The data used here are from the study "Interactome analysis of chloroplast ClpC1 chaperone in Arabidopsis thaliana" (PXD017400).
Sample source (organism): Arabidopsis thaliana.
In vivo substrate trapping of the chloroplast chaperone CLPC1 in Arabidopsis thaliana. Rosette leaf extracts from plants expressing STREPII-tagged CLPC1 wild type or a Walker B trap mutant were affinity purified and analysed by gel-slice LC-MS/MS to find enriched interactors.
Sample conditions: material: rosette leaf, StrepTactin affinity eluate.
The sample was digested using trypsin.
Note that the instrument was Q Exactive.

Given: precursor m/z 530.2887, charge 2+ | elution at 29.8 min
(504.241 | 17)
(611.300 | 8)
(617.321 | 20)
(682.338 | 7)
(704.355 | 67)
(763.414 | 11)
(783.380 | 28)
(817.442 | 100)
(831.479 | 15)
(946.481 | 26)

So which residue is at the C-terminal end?
Arginine, symbol R.

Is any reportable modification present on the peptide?
No, there is none to report.

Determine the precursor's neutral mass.
First m/z − 1.00728, then × 2: 1058.563 Da.

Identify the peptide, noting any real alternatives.
1. LELSLEEAR, firm

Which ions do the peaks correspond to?
504.241 y4; 617.321 y5; 704.355 y6; 817.442 y7; 946.481 y8

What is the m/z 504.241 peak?
The peak at m/z 504.241 is y4: the last 4 residues (EEAR), charge 1+.

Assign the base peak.
m/z: 817.442 | Ion: y7 | Description: the last 7 residues (LSLEEAR), charge 1+

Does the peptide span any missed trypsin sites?
No.